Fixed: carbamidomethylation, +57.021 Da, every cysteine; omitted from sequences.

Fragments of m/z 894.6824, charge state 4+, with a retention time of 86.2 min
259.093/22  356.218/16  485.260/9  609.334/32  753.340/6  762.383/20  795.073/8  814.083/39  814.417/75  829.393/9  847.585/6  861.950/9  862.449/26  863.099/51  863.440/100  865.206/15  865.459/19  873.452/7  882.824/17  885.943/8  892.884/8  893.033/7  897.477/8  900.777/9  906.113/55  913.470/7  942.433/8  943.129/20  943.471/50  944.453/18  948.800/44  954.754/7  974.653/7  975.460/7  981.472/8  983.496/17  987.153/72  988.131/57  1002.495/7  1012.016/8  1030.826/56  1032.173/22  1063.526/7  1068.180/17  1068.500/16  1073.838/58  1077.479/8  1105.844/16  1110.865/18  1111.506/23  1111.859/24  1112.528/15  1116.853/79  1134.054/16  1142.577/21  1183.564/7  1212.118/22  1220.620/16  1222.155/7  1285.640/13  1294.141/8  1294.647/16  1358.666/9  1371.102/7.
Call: LLEEMDQEFGVSTLVEEEFGQRRQDLYSAR with an M+1 precursor [70%]; or LLEEMDQ[Deamidated]EFGVSTLVEEEFGQRRQDLYSAR [20%]
Assigned peaks for the first candidate: {"y5": 609.33, "y19^2": 1142.58, "y20^3": 795.07, "y21^2": 1220.62, "y21^3": 814.08, "y22^2": 1294.14, "y22^3": 863.10, "y23^2": 1358.67, "y23^3": 906.11, "y24^3": 948.80, "y25^3": 987.15, "y26^3": 1030.83, "y27^3": 1073.84, "y28^3": 1116.85, "b3": 356.22, "b4": 485.26, "y19-NH3^2": 1134.05, "y21-NH3^2": 1212.12, "y22-NH3^2": 1285.64, "int(EE)": 259.09, "y21^3 isotope": 814.42, "y22^3 isotope": 863.44, "y22^2 isotope": 1294.65}

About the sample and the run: Sampled organism(s): Homo sapiens. Experimental condition: strain: U2OS; treatment: hydroxyurea; time: 2 h; extract: His10-SUMO-2 conjugate purification (denaturing). The sample was digested using trypsin. Fragmentation was carried out by HCD.